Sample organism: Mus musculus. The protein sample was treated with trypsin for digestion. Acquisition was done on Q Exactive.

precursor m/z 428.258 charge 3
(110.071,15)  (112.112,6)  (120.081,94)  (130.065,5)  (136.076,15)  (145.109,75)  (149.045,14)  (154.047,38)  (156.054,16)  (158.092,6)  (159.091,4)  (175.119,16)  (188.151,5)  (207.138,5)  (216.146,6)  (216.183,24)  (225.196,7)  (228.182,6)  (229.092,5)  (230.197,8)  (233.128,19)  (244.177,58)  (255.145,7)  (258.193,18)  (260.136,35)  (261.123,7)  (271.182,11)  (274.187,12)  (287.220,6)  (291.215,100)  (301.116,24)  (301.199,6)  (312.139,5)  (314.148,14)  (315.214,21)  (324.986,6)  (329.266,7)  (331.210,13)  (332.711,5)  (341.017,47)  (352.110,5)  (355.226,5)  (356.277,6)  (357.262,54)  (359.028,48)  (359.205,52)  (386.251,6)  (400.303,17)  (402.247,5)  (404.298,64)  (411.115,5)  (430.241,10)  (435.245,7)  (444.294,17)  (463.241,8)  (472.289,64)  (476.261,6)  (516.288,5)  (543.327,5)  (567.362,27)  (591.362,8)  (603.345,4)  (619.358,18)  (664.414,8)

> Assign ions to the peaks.
y1 = 291.215 | y2 = 404.298 | y3 = 567.362 | y4 = 664.414 | y4^2 = 332.711 | b1 = 260.136 | b2 = 359.205 | b3 = 472.289 | b4 = 619.358 | y1-NH3 = 274.187 | a2 = 331.210 | a3 = 444.294 | a4 = 591.362 | internal-PY-CO = 233.128 | internal-PY = 261.123 | Imm-F = 120.081 | Imm-Y = 136.076 | intact tag = 145.109

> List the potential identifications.
1. (+144.10)-DVLFPYIK(+144.10) (high, 99%)

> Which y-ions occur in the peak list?
y1, y2, y3 and y4.